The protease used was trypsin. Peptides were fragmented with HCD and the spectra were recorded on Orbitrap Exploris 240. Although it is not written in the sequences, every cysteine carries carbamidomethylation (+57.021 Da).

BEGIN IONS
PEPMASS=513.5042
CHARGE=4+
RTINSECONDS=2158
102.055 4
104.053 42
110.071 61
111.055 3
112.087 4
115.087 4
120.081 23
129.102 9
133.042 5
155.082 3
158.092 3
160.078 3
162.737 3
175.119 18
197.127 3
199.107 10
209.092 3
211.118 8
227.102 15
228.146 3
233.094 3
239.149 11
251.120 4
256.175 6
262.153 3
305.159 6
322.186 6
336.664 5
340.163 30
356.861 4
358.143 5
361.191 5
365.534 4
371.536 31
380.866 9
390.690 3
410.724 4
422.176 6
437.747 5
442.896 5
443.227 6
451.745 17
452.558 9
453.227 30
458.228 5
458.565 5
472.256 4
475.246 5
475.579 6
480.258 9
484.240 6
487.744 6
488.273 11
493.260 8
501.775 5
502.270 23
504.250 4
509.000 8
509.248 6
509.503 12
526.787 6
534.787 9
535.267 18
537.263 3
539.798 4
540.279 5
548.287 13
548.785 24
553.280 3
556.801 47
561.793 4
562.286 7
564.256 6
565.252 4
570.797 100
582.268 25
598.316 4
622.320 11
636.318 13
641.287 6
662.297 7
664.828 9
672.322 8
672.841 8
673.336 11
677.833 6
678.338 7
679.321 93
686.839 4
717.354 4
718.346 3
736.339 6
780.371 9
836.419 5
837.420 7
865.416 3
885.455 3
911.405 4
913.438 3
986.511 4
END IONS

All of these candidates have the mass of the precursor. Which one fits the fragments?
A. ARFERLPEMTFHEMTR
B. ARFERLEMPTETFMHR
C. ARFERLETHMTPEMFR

Select C (ARFERLETHMTPEMFR).

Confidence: secure
Fragment assignments:
y1 175.119
y2 322.186
y3 453.227
y4 582.268
y5 679.321
y5++ 340.163
y6 780.371
y6++ 390.690
y7 911.405
b2 228.146
b4 504.250
b7++ 451.745
b8++ 502.270
b9++ 570.797
b9+++ 380.866
b10++ 636.318
b11++ 686.839
b11+++ 458.228
b14++ 865.416
y1-NH3 158.092
y2-NH3 305.159
y4-H2O 564.256
y4-NH3 565.252
y5-NH3 662.297
b2-NH3 211.118
b7-NH3 885.455
b7-NH3++ 443.227
b8-NH3 986.511
b8-H2O++ 493.260
b9-H2O++ 561.793
b9-NH3++ 562.286
b11-H2O++ 677.833
b11-NH3++ 678.338
parent-H2O++++ 509.000
parent-NH3++++ 509.248
int. TP 199.107
int. PE-H2O 209.092
int. PE 227.102
int. MT 233.094
int. PEM 358.143
immonium E 102.055
immonium M 104.053
immonium H 110.071
immonium R-NH3 112.087
immonium F 120.081
b11+++ isotope 458.565
parent-NH3++++ isotope 509.503